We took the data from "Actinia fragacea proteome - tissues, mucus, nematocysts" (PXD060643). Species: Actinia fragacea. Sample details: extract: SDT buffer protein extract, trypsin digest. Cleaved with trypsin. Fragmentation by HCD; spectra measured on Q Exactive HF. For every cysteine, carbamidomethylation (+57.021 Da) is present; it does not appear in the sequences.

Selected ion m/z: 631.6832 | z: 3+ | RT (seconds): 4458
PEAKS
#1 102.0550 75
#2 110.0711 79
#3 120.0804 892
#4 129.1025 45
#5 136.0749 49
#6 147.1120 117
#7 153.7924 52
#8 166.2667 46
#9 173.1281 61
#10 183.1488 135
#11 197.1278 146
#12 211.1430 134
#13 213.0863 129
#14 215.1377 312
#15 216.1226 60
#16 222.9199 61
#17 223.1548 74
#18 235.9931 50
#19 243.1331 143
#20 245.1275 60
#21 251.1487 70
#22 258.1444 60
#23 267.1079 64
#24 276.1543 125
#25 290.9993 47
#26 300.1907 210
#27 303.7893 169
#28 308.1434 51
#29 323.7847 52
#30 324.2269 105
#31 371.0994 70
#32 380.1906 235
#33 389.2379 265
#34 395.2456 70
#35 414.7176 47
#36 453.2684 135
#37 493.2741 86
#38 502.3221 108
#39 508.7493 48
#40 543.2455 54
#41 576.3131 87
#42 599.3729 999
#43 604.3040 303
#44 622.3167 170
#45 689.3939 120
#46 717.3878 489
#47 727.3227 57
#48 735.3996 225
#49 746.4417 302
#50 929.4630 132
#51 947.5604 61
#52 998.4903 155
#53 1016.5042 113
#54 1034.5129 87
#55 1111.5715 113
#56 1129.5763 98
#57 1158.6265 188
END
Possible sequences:
1) ELLEHIPDSLFPILEK, 0.99
Mods: none
Molecular formula: C89H141N19O26
Calculated monoisotopic mass: 1892.0295 Da
Backbone bonds with an ion: 10 of 15
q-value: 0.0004
Measured neutral mass: 1892.028 Da
Residues the ladder does not order: E1-L2, L3-H5, P7-S9
Fragment ions:
m/z 147.1120: y1
m/z 276.1543: y2
m/z 389.2379: y3
m/z 502.3221: y4
m/z 599.3729: y5
m/z 300.1907: y5^2
m/z 746.4417: y6
m/z 1158.6265: y10
m/z 243.1331: b2
m/z 622.3167: b5
m/z 735.3996: b6
m/z 1034.5129: b9
m/z 129.1025: y1-H2O
m/z 258.1444: y2-H2O
m/z 604.3040: b5-H2O
m/z 717.3878: b6-H2O
m/z 929.4630: b8-H2O
m/z 1016.5042: b9-H2O
m/z 508.7493: b9-H2O^2
m/z 1129.5763: b10-H2O
m/z 102.0550: a1
m/z 215.1377: a2
m/z 183.1488: int IP-CO
m/z 211.1430: int IP
m/z 213.0863: int PD
m/z 223.1548: int HI-CO
m/z 245.1275: int FP
m/z 251.1487: int HI
m/z 267.1079: int EH
m/z 324.2269: int PIL
m/z 380.1906: int LEH
m/z 453.2684: int PILE
m/z 493.2741: int LLEH
m/z 110.0711: H immonium
m/z 120.0804: F immonium